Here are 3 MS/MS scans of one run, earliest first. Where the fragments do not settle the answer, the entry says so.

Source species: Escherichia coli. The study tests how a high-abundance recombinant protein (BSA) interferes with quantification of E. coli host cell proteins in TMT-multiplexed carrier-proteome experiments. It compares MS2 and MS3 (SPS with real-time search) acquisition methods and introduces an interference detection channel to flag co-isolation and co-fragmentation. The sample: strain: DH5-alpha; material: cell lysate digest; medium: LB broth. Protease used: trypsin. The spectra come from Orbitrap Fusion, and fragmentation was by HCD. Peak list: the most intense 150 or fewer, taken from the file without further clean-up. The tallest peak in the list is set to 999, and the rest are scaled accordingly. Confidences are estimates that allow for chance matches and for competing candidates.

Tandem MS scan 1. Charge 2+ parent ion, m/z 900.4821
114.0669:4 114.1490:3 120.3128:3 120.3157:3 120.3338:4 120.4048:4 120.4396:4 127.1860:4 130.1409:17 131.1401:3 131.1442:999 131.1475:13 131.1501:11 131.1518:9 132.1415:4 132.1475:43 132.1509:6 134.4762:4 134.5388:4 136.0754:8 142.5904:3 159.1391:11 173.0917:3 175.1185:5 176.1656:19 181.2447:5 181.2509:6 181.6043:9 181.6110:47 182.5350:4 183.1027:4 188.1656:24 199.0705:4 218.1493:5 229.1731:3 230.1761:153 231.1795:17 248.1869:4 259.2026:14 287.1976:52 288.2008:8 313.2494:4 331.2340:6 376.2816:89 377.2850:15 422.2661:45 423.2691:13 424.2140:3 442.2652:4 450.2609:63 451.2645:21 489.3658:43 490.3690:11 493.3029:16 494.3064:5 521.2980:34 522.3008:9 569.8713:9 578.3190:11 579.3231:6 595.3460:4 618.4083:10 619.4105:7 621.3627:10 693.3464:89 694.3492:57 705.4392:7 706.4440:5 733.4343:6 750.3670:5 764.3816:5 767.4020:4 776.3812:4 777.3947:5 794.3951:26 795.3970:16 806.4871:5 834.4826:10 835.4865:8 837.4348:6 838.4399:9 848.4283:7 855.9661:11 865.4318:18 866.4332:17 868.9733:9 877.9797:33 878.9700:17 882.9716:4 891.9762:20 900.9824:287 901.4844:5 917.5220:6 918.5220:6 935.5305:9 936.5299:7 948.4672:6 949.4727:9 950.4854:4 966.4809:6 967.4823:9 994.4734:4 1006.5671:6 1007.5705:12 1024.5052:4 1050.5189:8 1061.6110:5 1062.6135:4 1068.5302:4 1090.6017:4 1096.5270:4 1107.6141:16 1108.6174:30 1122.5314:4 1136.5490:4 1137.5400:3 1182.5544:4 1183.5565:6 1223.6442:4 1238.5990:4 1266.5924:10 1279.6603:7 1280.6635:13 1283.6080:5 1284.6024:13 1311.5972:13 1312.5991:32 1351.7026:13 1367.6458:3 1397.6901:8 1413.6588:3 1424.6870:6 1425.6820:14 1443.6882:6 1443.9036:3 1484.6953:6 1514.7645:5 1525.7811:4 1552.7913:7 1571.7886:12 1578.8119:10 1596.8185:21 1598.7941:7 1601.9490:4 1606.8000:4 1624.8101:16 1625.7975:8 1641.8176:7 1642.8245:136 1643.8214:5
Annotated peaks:
130.14 reporter
131.14 reporter
131.14 reporter
131.15 reporter
131.15 reporter
131.15 reporter
136.08 imm. Y
259.20 a1
287.20 b1
288.20 b1 isotope
376.28 y1
377.29 y1 isotope
422.27 a2
423.27 a2 isotope
450.26 b2
451.26 b2 isotope
489.37 y2
490.37 y2 isotope
493.30 a3
494.31 a3 isotope
521.30 b3
522.30 b3 isotope
578.32 b4
579.32 b4 isotope
618.41 y3
619.41 y3 isotope
693.35 b5
694.35 b5 isotope
705.44 y4
706.44 y4 isotope
776.38 b6-H2O
794.40 b6
795.40 b6 isotope
834.48 y5
835.49 y5 isotope
837.43 a7
865.43 b7
866.43 b7 isotope
891.98 precursor-NH3++
917.52 y6-H2O
918.52 y6-H2O isotope
935.53 y6
936.53 y6 isotope
948.47 b8-H2O
966.48 b8
1006.57 y7
1090.60 y8-NH3
1107.61 y8
1182.55 b10
1279.66 y10
1283.61 a11
1311.60 b11
1424.69 b12
Leading candidate: (+229.16)-GYAGDTATT(+27.99)SEIK(+229.16)
How sure: 55%
Other candidates: (+229.16)-GYAGDTATTS(+27.99)EIK(+229.16) - 35%
Positional isomers that this scan does not fully resolve.

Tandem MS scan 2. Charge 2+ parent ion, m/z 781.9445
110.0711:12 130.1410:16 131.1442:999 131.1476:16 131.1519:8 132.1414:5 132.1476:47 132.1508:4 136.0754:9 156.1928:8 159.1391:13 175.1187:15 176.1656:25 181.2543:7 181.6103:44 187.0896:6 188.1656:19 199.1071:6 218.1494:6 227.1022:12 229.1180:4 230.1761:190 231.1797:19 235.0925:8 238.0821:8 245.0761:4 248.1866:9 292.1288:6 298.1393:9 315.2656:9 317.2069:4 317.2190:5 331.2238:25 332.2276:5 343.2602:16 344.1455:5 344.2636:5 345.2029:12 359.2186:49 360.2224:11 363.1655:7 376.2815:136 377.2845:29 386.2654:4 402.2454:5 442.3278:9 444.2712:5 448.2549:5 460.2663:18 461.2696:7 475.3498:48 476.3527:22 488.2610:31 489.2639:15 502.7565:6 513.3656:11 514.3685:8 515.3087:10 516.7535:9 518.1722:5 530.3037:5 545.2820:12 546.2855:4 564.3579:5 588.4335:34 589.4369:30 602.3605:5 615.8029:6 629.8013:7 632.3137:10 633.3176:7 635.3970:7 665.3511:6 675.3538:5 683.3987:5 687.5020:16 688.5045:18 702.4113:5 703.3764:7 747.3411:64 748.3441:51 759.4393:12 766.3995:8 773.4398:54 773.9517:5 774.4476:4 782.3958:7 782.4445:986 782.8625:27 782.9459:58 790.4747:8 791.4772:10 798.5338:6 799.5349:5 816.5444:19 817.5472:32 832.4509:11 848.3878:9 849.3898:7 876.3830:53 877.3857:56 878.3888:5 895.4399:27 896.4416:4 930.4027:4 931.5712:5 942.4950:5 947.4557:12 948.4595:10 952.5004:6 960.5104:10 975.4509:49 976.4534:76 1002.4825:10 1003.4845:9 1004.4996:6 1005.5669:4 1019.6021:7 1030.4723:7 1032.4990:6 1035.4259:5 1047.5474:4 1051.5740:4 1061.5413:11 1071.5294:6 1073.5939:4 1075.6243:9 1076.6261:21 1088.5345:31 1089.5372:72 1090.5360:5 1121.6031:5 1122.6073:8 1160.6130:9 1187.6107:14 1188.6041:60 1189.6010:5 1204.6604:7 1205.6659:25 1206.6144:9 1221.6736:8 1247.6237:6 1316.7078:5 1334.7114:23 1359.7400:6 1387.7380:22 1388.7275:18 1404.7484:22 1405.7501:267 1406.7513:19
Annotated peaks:
130.14 reporter
131.14 reporter
131.15 reporter
131.15 reporter
331.22 a1
332.23 a1 isotope
344.15 internal DEV
359.22 b1
360.22 b1 isotope
376.28 y1
377.28 y1 isotope
460.27 a2
461.27 a2 isotope
475.35 y2
476.35 y2 isotope
488.26 b2
489.26 b2 isotope
545.28 b3
546.29 b3 isotope
588.43 y3
632.31 b4
633.32 b4 isotope
687.50 y4
747.34 b5
748.34 b5 isotope
773.44 precursor-NH3++
798.53 y5-H2O
799.53 y5-H2O isotope
816.54 y5
848.39 a6
849.39 a6 isotope
876.38 b6
877.39 b6 isotope
878.39 b6 2nd isotope
931.57 y6
947.46 a7
948.46 a7 isotope
975.45 b7
1075.62 y8
1088.53 b8
1187.61 b9
1204.66 y9
Leading candidate: (+229.16)-EEGSDEVLVK(+229.16)
How sure: 99%
Formula: C62[13C]8H117N13[15N]2O24
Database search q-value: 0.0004
Termini: one end was not made by the enzyme
Order not fixed by the main ion series: none

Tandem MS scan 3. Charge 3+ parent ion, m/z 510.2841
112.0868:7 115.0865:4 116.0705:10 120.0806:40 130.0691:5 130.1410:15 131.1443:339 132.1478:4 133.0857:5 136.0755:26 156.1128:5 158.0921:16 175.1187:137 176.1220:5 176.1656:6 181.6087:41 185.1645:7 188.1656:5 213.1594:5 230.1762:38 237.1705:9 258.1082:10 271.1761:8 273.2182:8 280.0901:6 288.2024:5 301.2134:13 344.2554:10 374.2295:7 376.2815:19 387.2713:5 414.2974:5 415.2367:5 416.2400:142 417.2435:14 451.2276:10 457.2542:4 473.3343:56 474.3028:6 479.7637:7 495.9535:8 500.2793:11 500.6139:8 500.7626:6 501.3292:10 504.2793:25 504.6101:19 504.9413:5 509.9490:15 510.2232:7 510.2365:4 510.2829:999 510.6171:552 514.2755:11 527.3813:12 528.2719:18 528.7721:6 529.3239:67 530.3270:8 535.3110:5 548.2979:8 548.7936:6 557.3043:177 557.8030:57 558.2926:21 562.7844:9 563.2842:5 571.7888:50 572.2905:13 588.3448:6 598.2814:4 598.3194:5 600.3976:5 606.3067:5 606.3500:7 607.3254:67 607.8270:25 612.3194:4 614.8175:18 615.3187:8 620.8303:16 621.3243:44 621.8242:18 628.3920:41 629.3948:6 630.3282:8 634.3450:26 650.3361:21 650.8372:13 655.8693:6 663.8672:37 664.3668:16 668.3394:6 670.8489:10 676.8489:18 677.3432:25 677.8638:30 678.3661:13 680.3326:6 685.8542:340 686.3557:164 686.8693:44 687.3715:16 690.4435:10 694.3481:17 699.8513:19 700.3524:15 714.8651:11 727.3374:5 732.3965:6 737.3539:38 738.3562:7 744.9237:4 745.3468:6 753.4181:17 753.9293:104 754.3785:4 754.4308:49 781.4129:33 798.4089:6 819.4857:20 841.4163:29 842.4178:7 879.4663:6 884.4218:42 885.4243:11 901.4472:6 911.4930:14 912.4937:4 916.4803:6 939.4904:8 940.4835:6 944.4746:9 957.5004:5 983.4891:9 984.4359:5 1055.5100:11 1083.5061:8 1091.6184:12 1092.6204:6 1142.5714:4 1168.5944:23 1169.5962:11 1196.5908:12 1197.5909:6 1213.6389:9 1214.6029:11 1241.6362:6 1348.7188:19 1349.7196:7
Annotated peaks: none made
Leading candidate: none found